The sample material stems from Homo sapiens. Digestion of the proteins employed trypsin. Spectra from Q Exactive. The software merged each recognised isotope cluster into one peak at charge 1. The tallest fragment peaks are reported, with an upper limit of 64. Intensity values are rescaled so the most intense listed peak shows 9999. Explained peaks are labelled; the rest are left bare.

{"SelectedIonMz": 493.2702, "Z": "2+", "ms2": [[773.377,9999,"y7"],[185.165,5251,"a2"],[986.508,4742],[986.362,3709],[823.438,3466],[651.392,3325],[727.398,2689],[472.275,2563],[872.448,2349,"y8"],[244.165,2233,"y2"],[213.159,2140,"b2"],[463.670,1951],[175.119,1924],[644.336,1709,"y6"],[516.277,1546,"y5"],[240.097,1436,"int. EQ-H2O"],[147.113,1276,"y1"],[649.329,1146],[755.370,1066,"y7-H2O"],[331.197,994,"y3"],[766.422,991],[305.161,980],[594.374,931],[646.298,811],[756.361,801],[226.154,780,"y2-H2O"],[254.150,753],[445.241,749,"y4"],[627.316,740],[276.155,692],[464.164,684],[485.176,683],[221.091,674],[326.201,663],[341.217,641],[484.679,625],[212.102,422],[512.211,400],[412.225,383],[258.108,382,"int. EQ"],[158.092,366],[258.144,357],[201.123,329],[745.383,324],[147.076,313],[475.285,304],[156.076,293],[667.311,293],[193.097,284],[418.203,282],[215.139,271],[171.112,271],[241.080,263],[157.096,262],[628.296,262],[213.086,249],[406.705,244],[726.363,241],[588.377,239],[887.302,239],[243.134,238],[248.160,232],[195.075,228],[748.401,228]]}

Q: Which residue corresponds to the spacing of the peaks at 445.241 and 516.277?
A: The gap equals 71.036 and corresponds to alanine (A), which has a residue mass of 71.037.

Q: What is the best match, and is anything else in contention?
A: LVEQANSPK 99%

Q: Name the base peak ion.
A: m/z: 773.377 | Ion: y7 | Description: the last 7 residues (EQANSPK), charge 1+

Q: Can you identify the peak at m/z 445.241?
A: The ion at m/z 445.241 is y4, corresponding to the last 4 residues (NSPK), charge 1+.

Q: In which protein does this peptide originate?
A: Pre-mRNA-splicing factor SLU7 (SLU7, O95391), residues 209 to 217.

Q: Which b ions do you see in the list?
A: b2.